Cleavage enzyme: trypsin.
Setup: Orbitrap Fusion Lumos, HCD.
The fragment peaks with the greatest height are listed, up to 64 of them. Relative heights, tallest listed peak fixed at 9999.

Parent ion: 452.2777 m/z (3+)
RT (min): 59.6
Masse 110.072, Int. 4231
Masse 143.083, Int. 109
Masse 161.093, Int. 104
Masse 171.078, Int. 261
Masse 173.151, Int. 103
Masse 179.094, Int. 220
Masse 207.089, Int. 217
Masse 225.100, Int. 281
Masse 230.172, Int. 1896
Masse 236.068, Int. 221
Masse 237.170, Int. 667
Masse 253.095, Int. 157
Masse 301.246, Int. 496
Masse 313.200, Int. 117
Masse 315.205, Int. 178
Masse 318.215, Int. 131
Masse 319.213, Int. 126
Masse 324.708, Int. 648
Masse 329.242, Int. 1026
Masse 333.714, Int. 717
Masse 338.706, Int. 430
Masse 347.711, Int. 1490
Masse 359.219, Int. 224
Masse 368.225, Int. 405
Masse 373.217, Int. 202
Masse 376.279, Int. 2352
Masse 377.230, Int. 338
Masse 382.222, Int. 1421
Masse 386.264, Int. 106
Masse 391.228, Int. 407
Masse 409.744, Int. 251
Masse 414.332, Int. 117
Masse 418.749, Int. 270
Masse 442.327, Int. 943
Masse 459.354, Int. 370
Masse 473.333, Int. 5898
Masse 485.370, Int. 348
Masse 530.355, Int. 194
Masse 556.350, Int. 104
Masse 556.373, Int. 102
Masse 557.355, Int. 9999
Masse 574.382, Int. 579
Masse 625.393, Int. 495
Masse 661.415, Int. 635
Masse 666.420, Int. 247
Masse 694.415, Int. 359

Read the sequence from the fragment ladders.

In neutral form, the 3+ precursor at m/z 452.2777 has a mass of 1353.811 Da.

Reading from the C-terminal end, the y series starts at water plus a proton (19.018):
y1 376.279: +357.261 = K(+229.16)
y2 473.333: +97.054 = P
y3 574.382: +101.049 = T
y4 661.415: +87.033 = S
MH+ minus the last y ion: 693.40 = an unread stretch

b series, N-terminal end first, starting from the mass of a proton (1.007):
b1 329.242: +328.235 = V with the terminal +229.16
b2 442.327: +113.085 = L/I
b3 557.355: +115.028 = D
b4 694.415: +137.060 = H

The assignment is [+229.1629]-VLDHSTPK[+229.1629], and calculation gives its mass as 1353.802 Da. The ladders do not distinguish L from I.

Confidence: very high, 99%
Annotated peaks:
- imm(H), 110.072
- internal-HS-18, 207.089
- internal-HS, 225.100
- intact tag, 230.172
- y2^2+, 237.170
- internal-DH, 253.095
- a1, 301.246
- b1, 329.242
- b4-18^2+, 338.706
- b4^2+, 347.711
- y1, 376.279
- b5-18^2+, 382.222
- b5^2+, 391.228
- a2, 414.332
- b2, 442.327
- y2, 473.333
- y3-18, 556.373
- b3, 557.355
- y3, 574.382
- y4, 661.415
- a4, 666.420
- b4, 694.415